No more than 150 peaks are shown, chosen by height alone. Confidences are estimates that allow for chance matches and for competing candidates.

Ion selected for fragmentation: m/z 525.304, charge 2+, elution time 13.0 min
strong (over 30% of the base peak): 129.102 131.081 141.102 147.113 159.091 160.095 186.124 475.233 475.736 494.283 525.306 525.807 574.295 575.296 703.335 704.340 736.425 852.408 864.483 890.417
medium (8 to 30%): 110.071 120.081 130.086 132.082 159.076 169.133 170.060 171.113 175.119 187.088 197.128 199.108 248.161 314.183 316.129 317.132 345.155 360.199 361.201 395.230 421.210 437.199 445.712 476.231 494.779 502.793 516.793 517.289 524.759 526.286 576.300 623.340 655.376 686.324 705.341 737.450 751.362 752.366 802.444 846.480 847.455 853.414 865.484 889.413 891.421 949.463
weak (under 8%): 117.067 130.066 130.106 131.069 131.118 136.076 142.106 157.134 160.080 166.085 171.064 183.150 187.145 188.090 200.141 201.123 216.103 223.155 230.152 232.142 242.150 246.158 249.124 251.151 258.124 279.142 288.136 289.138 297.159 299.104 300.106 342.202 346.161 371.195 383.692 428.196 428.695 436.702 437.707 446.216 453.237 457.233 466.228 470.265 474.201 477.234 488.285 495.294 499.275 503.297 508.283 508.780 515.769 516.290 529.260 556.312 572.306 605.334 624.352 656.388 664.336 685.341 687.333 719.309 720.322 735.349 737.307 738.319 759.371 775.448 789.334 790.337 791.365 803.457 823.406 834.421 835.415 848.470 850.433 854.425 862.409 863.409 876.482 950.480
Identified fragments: 147.11 [y1+], 248.16 [y2+], 395.23 [y3+], 623.34 [y5+], 736.43 [y6+], 864.48 [y7+], 186.12 [b1+], 314.18 [b2+], 556.31 [b4+], 655.38 [b5+], 802.44 [b6+], 129.10 [y1-H2O+], 130.09 [y1-NH3+], 230.15 [y2-H2O+], 605.33 [y5-H2O+], 360.20 [y6-NH3++], 846.48 [y7-H2O+], 847.46 [y7-NH3+], 297.16 [b2-NH3+], 516.79 [precursor-NH3++], 525.31 [precursor++], 342.20 [internal LEV], 371.20 [internal QLE], 477.23 [internal EVFT], 120.08 [immonium F], 130.11 [y1-H2O+ isotope], 517.29 [precursor-NH3++ isotope], 525.81 [precursor++ isotope], 865.48 [y7+ isotope]
Rank 1: [Carbamidomethyl]-KQLEVFTK, probability 65%; alternatively K[Carbamidomethyl]QLEVFTK, probability 20%
These differ only in where the modification sits.
Precursor neutral mass: 1048.593 Da

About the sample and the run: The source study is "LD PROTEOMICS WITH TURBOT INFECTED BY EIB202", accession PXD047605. Sampled organism(s): Scophthalmus maximus. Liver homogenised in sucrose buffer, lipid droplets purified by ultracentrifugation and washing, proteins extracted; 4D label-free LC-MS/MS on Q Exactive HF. The protein sample was treated with trypsin for digestion. Instrument and fragmentation method: Q Exactive HF, HCD.